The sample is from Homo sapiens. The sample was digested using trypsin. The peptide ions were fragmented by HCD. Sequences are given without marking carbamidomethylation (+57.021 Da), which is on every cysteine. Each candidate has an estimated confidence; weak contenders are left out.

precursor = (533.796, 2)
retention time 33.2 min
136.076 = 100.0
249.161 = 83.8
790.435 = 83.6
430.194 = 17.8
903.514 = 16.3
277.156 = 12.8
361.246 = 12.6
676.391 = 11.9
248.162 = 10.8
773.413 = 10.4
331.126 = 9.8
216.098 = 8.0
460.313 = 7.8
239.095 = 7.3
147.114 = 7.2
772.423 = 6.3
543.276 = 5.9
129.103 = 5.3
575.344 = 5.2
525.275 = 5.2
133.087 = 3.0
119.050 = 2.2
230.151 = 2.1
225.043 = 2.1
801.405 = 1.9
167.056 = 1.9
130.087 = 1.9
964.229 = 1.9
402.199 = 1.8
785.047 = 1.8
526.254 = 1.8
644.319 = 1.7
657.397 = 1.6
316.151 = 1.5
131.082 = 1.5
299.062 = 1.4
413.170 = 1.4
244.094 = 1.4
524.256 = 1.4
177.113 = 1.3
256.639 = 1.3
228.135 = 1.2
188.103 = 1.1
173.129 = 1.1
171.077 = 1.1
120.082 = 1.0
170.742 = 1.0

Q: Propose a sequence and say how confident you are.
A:
  YLNTN[Deamidated]VITK (0.99)

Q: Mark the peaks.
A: 136.08 immonium Y, 249.16 a2+, 790.44 y7+, 430.19 int(NTN[Deamidated]V), 903.51 y8+, 277.16 b2+, 361.25 y3+, 676.39 y6+, 248.16 y2+, 773.41 y7-NH3+, 331.13 int(NTN[Deamidated]), 216.10 int(NT), 460.31 y4+, 147.11 y1+, 772.42 y7-H2O+, 129.10 y1-H2O+, 575.34 y5+, 230.15 y2-H2O+, 130.09 y1-NH3+, 316.15 int(TN[Deamidated]V), 228.14 int(LN), 188.10 int(NT-CO)

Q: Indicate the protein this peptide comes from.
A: 17-beta-hydroxysteroid dehydrogenase type 3 (HSD17B3, P37058), residues 238 to 246.

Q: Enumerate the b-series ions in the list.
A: b2.

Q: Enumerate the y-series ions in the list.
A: y1, y2, y3, y4, y5, y6, y7 and y8.

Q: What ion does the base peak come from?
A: m/z 136.076 is assigned as immonium Y, that is, the immonium ion of tyrosine.